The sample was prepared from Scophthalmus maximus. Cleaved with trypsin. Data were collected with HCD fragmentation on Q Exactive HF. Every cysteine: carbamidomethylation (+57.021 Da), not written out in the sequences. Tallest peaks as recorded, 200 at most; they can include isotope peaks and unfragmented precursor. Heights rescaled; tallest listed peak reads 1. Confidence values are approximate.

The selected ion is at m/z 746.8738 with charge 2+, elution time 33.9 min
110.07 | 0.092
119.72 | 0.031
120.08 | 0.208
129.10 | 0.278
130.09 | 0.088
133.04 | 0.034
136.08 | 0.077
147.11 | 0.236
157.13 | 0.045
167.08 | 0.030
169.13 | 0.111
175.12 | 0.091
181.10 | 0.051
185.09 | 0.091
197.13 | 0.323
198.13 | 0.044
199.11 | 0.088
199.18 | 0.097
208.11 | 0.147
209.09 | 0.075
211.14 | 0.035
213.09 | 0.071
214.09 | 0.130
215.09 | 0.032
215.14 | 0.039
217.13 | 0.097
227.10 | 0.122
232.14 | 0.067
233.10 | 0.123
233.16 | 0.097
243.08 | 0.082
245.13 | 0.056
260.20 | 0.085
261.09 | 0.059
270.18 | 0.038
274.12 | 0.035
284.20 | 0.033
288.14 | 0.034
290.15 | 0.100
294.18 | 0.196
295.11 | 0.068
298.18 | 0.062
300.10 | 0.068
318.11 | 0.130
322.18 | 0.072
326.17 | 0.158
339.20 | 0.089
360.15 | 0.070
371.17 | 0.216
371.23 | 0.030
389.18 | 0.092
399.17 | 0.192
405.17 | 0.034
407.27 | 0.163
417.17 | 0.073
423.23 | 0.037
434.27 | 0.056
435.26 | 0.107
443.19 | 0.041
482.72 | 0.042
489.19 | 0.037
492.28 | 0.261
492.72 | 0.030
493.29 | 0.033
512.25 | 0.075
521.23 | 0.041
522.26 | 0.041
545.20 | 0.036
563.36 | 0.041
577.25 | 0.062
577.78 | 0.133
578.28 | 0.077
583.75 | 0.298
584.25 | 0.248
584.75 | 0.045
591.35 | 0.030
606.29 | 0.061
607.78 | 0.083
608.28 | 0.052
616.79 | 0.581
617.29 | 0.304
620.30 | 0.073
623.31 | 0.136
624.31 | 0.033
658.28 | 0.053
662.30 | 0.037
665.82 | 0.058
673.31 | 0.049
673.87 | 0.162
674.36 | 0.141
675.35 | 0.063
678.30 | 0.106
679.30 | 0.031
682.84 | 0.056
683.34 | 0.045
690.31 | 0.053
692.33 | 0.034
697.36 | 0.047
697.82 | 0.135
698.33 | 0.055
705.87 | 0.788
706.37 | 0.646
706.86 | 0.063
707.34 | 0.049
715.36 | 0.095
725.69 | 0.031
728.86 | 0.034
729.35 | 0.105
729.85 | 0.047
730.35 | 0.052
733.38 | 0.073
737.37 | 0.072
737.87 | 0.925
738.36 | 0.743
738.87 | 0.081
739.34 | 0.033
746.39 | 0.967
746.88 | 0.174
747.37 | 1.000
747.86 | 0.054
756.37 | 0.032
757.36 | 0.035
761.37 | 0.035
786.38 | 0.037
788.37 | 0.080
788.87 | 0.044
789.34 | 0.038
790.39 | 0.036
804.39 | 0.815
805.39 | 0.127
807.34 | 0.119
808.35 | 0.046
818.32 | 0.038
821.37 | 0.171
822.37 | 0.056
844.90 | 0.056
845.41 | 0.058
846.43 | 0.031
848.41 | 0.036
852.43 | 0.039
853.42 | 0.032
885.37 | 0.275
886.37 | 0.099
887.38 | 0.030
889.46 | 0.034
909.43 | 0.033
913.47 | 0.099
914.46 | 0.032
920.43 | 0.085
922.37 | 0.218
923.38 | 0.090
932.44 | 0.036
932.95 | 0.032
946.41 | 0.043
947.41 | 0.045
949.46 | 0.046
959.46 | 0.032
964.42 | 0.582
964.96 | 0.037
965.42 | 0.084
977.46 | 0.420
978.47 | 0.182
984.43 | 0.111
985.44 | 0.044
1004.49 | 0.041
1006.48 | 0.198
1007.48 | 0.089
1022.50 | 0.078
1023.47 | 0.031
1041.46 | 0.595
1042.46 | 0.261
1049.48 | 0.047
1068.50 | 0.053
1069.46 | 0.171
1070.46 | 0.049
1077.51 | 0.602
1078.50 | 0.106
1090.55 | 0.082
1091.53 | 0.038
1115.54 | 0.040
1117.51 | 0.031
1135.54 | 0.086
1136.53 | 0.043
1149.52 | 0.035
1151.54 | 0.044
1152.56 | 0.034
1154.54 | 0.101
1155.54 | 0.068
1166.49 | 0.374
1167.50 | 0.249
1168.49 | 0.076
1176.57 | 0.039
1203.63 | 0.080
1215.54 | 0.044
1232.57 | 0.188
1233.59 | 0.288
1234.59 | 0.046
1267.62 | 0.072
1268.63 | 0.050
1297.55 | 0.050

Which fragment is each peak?
| m/z | ion |
|---|---|
| 147.11 | y1 +K |
| 260.20 | y2 +I |
| 522.26 | y4 +DM(+15.99) |
| 623.31 | y5 +T |
| 885.37 | y7 +M(+15.99)D |
| 443.19 | y7^2 |
| 984.43 | y8 +V |
| 492.72 | y8^2 |
| 1041.46 | y9 +G |
| 521.23 | y9^2 |
| 1154.54 | y10 +L |
| 577.78 | y10^2 |
| 1267.62 | y11 +L |
| 339.20 | b3 +QPL |
| 129.10 | y1-18 |
| 130.09 | y1-17 |
| 821.37 | y7-64 |
| 977.46 | y9-64 |
| 1203.63 | y11-64 |
| 208.11 | b2-18 |
| 209.09 | b2-17 |
| 322.18 | b3-17 |
| 434.27 | b4-18 |
| 435.26 | b4-17 |
| 492.28 | b5-17 |
| 591.35 | b6-17 |
| 852.43 | b8-18 |
| 1068.50 | b10-18 |
| 1215.54 | b11-18 |
| 737.87 | parent-18^2 |
| 270.18 | internal-LGV |
| 284.20 | internal-LLG |
| 578.28 | y10^2+i |
| 624.31 | y5+i |
| 738.36 | parent-18^2+i |
| 738.87 | parent-18^2+2i |
| 822.37 | y7-64+i |
| 886.37 | y7+i |
| 978.47 | y9-64+i |
| 985.44 | y8+i |
| 1042.46 | y9+i |
| 1155.54 | y10+i |
| 1268.63 | y11+i |

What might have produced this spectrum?
* QPLLGVM(+15.99)DTDM(+15.99)IK (prob. 99%)
Likely co-fragmented peptide: EMGVLCPTGCELK [z=2] - b2 261.09, b3 318.11, y5 606.29, y6 707.34, y7 804.39, y8 964.42, y9 1077.51, y10 1176.57, y11 1233.59